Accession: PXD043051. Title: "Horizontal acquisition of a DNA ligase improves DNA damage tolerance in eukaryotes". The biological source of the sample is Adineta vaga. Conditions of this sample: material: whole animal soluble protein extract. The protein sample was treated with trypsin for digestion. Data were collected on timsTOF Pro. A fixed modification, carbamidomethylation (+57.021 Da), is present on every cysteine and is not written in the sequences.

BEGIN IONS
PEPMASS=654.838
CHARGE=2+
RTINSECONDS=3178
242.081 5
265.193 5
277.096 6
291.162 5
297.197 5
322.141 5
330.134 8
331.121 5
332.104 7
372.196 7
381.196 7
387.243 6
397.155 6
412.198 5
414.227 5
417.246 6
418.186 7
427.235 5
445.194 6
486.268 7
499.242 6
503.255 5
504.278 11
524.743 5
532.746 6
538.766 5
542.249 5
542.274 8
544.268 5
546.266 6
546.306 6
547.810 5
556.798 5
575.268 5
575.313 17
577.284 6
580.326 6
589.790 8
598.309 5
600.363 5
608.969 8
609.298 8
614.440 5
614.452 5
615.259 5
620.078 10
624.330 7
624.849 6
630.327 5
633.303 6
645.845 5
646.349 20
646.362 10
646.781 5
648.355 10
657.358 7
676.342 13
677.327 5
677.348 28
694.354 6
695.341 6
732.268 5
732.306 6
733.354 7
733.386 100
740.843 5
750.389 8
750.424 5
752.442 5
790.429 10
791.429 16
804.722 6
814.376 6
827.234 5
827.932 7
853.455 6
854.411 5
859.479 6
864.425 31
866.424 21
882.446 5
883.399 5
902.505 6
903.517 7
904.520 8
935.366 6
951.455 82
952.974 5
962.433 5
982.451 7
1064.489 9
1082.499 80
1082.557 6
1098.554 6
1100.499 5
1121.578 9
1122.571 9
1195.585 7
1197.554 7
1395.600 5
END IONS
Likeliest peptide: ILMSMSAASELR
Estimated confidence: near certain, 99%
Mods: none
Elemental formula: C54H97N15O18S2
Theoretical neutral mass: 1307.6577 Da
Intensity explained: 40%
Order not fixed by the main ion series: E10-R12
Peak assignments: y3 (417.246), y4 (504.278), y5 (575.313), y6 (646.349), y7 (733.386), y8 (864.425), y9 (951.455), y10 (1082.499), y11 (1195.585), y4-H2O (486.268), y10-H2O (1064.489), y10-H2O++ (532.746), y11-NH3++ (589.790), b4-H2O (427.235)